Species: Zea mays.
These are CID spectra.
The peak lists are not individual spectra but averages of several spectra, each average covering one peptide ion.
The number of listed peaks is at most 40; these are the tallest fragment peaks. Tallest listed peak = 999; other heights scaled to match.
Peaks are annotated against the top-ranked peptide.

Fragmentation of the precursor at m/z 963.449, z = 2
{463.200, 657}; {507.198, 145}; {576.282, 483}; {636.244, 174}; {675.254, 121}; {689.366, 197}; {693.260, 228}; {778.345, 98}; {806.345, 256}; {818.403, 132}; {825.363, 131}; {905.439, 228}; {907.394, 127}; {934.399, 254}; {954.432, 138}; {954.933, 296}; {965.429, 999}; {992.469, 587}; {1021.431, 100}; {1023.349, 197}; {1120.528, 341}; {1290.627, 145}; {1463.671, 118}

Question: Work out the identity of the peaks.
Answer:
463.20: y_4
576.28: y_5
689.37: y_6
818.40: y_7
905.44: y_8
992.47: y_9
1120.53: y_10
1290.63: y_12
825.36: y_15++
507.20: b_4
636.24: b_5
693.26: b_6
806.35: b_7
934.40: b_8
1021.43: b_9
1463.67: b_13
675.25: b_6-H2O
778.35: a_7
954.43: parent-H2O++
954.93: parent-H2O++ iso1

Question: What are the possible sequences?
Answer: IYDDEGLQSSEIIGC(+57.02)AR
How sure: 99%

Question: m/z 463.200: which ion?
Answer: That peak, m/z 463.200, is y_4: the last 4 residues (GCAR), charge 1+.

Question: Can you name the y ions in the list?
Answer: y4, y5, y6, y7, y8, y9, y10, y12 and y15.

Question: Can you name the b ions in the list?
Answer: b4, b5, b6, b7, b8, b9 and b13.